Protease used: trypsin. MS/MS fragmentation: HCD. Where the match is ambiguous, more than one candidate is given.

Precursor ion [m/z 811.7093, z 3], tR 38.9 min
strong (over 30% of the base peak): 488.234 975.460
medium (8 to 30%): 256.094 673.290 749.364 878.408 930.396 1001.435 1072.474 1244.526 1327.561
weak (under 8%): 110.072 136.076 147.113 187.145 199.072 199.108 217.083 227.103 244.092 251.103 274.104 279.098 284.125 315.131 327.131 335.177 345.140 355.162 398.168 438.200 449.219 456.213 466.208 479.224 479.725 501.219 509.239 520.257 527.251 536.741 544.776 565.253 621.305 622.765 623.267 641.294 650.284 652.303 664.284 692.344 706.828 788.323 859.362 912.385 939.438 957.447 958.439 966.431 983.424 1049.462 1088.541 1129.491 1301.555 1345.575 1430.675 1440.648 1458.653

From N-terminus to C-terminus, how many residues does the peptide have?
It contains 25 residues.

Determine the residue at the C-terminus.
The residue is lysine (K).

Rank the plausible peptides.
DYSGLHDAAAAGDTLPEGATANGMK, probability 0.99

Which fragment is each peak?
- imm. H, 110.07
- imm. Y, 136.08
- y1+, 147.11
- internal-DT-H2O, 199.07
- internal-PE-CO, 199.11
- internal-DT, 217.08
- internal-PE, 227.10
- internal-AGD, 244.09
- a2+, 251.10
- internal-GDT-H2O, 256.09
- internal-GDT, 274.10
- b2+, 279.10
- internal-PEG, 284.13
- internal-AAGD, 315.13
- y3+, 335.18
- internal-AGDT, 345.14
- internal-PEGA, 355.16
- y4+, 449.22
- internal-PEGAT, 456.21
- y10-H2O++, 479.22
- y10-NH3++, 479.73
- y10++, 488.23
- b10++, 501.22
- y5+, 520.26
- internal-PEGATA, 527.25
- b11++, 536.74
- y11++, 544.78
- b12++, 565.25
- y6+, 621.31
- b13++, 622.77
- b14-H2O++, 664.28
- b6+, 673.29
- y7+, 692.34
- y8+, 749.36
- b7+, 788.32
- b8+, 859.36
- y9+, 878.41
- b9-H2O+, 912.39
- b9+, 930.40
- y10-NH3+, 958.44
- y10+, 975.46
- b10-H2O+, 983.42
- b10+, 1001.44
- b11+, 1072.47
- y11+, 1088.54
- b12+, 1129.49
- b13+, 1244.53
- b14-H2O+, 1327.56
- b14+, 1345.58
- b15-H2O+, 1440.65
- b15+, 1458.65